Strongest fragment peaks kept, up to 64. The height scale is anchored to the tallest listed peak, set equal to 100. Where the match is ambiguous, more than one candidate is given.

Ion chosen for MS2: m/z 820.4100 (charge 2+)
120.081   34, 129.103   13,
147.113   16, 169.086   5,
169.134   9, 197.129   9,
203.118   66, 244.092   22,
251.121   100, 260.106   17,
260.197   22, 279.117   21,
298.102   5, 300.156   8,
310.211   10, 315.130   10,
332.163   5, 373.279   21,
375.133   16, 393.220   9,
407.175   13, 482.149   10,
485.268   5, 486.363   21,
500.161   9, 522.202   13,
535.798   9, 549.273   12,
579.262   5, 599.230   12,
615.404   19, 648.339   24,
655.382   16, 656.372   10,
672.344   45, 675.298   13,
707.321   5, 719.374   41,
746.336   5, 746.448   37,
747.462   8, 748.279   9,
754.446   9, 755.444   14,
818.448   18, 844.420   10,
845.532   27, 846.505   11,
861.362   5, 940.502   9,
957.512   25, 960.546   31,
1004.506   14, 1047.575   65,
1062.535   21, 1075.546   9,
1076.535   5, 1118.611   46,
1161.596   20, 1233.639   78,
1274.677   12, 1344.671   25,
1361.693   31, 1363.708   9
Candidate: FMQDASDVMQ(+0.98)LLLK (confidence 99%)
PTMs: deamidation on Q10 | Precursor mass error: +3.5 ppm | Explained intensity: 57% | Protein match: Importin-5 (IPO5, O00410) | Precursor neutral mass: 1638.805 Da
Fragment annotation: 120.081 = F immonium; 129.103 = y1-H2O; 147.113 = y1; 244.092 = internal-QD; 251.121 = a2; 260.106 = internal-MQ; 260.197 = y2; 279.117 = b2; 315.130 = internal-QDA; 373.279 = y3; 375.133 = internal-MQD; 407.175 = b3; 486.363 = y4; 522.202 = b4; 615.404 = y5; 672.344 = y12-H2O++; 746.448 = y6; 960.546 = y8; 1047.575 = y9; 1118.611 = y10; 1233.639 = y11; 1344.671 = y12-NH3; 1361.693 = y12

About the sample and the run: This sample is of Homo sapiens origin. Digestion protease: trypsin. The method of fragmentation was HCD.